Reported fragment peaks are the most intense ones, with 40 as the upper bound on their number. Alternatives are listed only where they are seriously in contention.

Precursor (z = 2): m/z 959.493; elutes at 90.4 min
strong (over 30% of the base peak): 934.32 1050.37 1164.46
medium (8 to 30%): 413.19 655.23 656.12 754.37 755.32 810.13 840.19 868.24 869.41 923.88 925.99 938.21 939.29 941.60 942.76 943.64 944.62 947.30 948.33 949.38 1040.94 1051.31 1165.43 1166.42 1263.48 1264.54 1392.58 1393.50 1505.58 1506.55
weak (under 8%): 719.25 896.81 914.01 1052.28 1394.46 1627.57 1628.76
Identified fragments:
m/z 1164.46: y11
m/z 1050.37: y10
m/z 1165.43: y11 M+1
m/z 948.33: b9-17
m/z 1392.58: y13
m/z 754.37: b7
m/z 1051.31: y10 M+1
m/z 1393.50: y13 M+1
m/z 810.13: y15^2
m/z 949.38: b9-17 M+1
m/z 1263.48: y12
m/z 1264.54: y12 M+1
m/z 413.19: b4
m/z 1506.55: y14 M+1
m/z 755.32: b7 M+1
m/z 868.24: b8
m/z 1505.58: y14
m/z 655.23: b6
m/z 1628.76: b15 M+1
m/z 1627.57: b15
m/z 719.25: y7
Putative peptide: DALLIEVNPYAEDAISGK
Estimated confidence: 90%
Next best: none
Mods: none
Monoisotopic mass: 1916.9731 Da
Intensity explained: 53%
Observed mass: 1916.971 Da
Residues the ladder does not order: D1-L3, P9-A11, E12-I15, S16-K18

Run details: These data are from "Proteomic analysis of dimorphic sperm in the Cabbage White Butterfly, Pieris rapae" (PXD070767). Sample source (organism): Pieris rapae rapae. The sample: health: wild-caught adult male. The proteins were cleaved with trypsin. Fragmentation: CID; instrument: Orbitrap Fusion Lumos. Fragment m/z values are accurate only to about 0.5.